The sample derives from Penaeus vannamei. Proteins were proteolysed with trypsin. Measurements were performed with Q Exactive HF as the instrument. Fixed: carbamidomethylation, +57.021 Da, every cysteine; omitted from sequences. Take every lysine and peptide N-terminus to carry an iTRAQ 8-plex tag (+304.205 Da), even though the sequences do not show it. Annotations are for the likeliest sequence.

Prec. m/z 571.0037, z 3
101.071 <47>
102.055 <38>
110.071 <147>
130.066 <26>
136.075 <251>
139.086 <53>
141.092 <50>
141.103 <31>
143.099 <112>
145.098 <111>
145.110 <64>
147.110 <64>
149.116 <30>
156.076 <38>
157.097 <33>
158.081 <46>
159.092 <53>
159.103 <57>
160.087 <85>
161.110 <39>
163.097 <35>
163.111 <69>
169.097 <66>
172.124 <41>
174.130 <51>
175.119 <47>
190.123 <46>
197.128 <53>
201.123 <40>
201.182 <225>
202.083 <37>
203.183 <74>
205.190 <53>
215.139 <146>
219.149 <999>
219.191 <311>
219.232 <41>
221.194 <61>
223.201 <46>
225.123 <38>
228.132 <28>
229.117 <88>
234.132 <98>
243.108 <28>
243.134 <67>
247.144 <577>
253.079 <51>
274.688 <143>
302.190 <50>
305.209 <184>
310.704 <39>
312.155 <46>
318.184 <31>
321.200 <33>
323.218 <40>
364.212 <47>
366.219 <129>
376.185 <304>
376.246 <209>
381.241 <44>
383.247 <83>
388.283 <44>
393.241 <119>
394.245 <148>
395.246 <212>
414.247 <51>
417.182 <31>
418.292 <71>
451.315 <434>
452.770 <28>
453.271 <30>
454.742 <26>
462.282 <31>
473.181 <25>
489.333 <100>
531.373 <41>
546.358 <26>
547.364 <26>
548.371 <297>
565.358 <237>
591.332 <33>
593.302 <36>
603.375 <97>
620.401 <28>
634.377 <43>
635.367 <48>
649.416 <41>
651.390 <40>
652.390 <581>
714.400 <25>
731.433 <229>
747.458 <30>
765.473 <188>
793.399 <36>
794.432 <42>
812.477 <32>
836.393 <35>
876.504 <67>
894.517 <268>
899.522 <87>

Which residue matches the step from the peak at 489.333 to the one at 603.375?
The gap is 114.042, which matches asparagine (N), residue mass 114.043.

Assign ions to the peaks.
451.315 y1, 548.371 y2, 274.688 y2++, 649.416 y3, 812.477 y4, 376.246 b1, 489.333 b2, 603.375 b3, 731.433 b4, 899.522 b6, 714.400 b4-NH3, 101.071 Imm-Q, 136.075 Imm-Y, 305.209 whole tag

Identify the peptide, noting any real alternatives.
ALNQPAYTPK (prob. 99%)

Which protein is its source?
Putative spectrin beta chain, non-erythrocytic 2 isoform X1 (C7M84_022168, A0A423U7J3), residues 224 to 233 (shared; other genes: 1).

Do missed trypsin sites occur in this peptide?
None.